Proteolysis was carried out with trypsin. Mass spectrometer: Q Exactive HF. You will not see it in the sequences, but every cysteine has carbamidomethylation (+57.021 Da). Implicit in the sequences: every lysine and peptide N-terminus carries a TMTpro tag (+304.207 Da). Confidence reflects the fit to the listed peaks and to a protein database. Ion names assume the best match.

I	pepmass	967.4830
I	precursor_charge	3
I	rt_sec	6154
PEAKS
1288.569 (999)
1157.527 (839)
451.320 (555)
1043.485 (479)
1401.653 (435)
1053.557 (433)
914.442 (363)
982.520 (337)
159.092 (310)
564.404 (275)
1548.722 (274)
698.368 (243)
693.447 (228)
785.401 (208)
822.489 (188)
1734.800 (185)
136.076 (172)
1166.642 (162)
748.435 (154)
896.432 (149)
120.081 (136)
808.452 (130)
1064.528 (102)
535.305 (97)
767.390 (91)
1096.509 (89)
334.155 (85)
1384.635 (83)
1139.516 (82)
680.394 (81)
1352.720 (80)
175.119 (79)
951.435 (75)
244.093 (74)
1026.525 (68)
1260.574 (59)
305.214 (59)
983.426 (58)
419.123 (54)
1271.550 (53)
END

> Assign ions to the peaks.
451.32 -> y1, 564.40 -> y2, 693.45 -> y3, 822.49 -> y4, 982.52 -> y5, 1053.56 -> y6, 1166.64 -> y7, 1352.72 -> y8, 535.31 -> b2, 698.37 -> b3, 785.40 -> b4, 914.44 -> b5, 1043.49 -> b6, 1157.53 -> b7, 1288.57 -> b8, 1401.65 -> b9, 1548.72 -> b10, 1734.80 -> b11, 767.39 -> b4-H2O, 896.43 -> b5-H2O, 1139.52 -> b7-H2O, 1271.55 -> b8-NH3, 1384.64 -> b9-NH3, 1260.57 -> a8, 244.09 -> int EN, 334.16 -> int FW, 419.12 -> int CEE, 120.08 -> F immonium, 136.08 -> Y immonium, 159.09 -> W immonium, 305.21 -> tag ion

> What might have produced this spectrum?
  TEYSEENMLFWLACEELK (99%)

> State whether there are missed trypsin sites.
The peptide contains none.

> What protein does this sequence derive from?
Regulator of G-protein signaling 19 (Rgs19, O70521), residues 110 to 127.

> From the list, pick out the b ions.
b2, b3, b4, b5, b6, b7, b8, b9, b10 and b11.

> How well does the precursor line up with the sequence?
Expected m/z 967.4829; deviation +0.1 ppm.